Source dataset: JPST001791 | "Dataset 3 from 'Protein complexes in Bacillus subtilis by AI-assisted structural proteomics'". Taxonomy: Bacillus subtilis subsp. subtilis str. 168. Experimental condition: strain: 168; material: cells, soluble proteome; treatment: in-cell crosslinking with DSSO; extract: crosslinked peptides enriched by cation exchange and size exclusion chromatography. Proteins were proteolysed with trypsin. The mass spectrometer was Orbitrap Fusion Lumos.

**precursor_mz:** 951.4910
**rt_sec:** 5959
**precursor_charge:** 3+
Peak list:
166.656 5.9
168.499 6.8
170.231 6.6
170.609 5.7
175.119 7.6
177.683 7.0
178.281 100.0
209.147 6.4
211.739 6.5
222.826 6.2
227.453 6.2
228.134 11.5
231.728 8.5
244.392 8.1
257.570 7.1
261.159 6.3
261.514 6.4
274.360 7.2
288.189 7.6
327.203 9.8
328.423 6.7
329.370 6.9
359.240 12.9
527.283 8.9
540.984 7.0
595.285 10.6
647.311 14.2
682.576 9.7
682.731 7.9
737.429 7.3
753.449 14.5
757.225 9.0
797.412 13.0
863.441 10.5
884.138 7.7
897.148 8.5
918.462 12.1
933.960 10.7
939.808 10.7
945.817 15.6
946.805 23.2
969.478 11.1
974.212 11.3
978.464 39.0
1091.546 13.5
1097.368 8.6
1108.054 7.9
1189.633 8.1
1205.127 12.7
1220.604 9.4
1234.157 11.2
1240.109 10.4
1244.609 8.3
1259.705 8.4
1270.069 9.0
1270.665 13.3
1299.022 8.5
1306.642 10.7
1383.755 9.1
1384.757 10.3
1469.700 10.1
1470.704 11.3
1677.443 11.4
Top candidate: INVAELLGSEIMIYSQIDNQDFIAR (0.99)
Modifications: none
Molecular formula: C126H202N32O41S
Share of listed intensity explained: 31%
Cleavages seen: 12 of 24
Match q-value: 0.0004
Source protein: Oligosaccharides import ATP-binding protein MsmX (msmX, P94360)
Protein positions: 307-331
Residues whose order the peaks leave open: I1-N2, A4-E5, G8-M12, S15-Q16, N19-F22, I23-A24
Peak identities: [(175.119, "y1"), (228.134, "b2"), (327.203, "b3"), (359.240, "y3"), (527.283, "b5"), (753.449, "b7"), (863.441, "y7"), (945.817, "prec-NH3+++"), (969.478, "y16-H2O++"), (978.464, "y8"), (1091.546, "y9"), (1270.665, "b12"), (1306.642, "y11"), (1383.755, "b13"), (1384.757, "b13 isotope"), (1469.700, "y12"), (1470.704, "y12 isotope")]